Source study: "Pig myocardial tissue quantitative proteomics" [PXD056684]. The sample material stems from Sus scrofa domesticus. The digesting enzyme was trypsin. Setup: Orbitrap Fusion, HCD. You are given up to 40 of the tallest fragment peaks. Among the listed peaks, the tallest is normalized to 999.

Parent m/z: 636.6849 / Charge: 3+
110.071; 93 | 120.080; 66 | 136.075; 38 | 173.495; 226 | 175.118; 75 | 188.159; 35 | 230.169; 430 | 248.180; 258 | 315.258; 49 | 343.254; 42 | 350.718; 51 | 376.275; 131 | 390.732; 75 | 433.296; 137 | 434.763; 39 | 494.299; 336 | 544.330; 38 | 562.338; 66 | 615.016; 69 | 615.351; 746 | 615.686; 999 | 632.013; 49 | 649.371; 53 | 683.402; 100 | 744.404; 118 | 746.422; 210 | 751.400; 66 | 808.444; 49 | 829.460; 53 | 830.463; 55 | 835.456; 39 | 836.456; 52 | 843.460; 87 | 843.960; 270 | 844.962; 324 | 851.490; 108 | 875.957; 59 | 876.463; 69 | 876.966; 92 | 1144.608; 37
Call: (tmt)-LSNRPAFM(ox)PSEGK(tmt)
Chance of being right: 0.50
Not ruled out: (tmt)-ISNRPAFM(ox)PSEGK(tmt) (0.50)
I/L variants: identical fragment masses.
Measured neutral mass: 1907.033 Da
Peak assignments, taking the likeliest candidate: 376.275 (y1 +K(tmt)) | 433.296 (y2 +G) | 562.338 (y3 +E) | 649.371 (y4 +S) | 746.422 (y5 +P) | 343.254 (b1 +(tmt)-L) | 544.330 (b3 +SN) | 350.718 (b4^2+ +R) | 434.763 (b6^2+ +PA) | 829.460 (y6-CH4SO) | 683.402 (b4-NH3) | 390.732 (b5-NH3^2+) | 851.490 (b6-NH3) | 1144.608 (b8-H2O) | 315.258 (a1) | 615.351 (prec-CH4SO^3+) | 120.080 (Imm-F) | 230.169 (tag ion) | 615.686 (prec-CH4SO^3+ M+1) | 830.463 (y6-CH4SO M+1)